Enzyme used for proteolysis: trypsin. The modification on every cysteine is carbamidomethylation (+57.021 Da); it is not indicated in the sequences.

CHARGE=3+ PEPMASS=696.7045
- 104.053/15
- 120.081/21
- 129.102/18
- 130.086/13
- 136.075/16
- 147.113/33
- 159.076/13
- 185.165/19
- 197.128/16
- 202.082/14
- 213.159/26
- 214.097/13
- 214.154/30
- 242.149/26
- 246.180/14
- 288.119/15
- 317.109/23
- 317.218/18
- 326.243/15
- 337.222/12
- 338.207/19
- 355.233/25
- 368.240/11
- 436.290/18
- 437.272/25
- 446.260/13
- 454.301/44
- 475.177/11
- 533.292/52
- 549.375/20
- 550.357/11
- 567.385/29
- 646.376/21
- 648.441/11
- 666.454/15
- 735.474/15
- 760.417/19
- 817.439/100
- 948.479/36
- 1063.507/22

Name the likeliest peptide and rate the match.
QIIVIVSASNDMGNISEAVK [0.99]

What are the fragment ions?
104.053 -> immonium M, 129.102 -> y1-H2O, 130.086 -> y1-NH3, 147.113 -> y1, 159.076 -> internal SA, 185.165 -> internal IV-CO, 202.082 -> internal SN, 213.159 -> internal IV, 214.154 -> a2, 242.149 -> b2, 246.180 -> y2, 288.119 -> internal SEA, 317.109 -> internal SND, 317.218 -> y3, 326.243 -> internal IIV, 337.222 -> b3-H2O, 338.207 -> b3-NH3, 355.233 -> b3, 436.290 -> b4-H2O, 437.272 -> b4-NH3, 446.260 -> y4, 454.301 -> b4, 533.292 -> y5, 549.375 -> b5-H2O, 550.357 -> b5-NH3, 567.385 -> b5, 646.376 -> y6, 648.441 -> b6-H2O, 666.454 -> b6, 735.474 -> b7-H2O, 760.417 -> y7, 817.439 -> y8, 948.479 -> y9, 1063.507 -> y10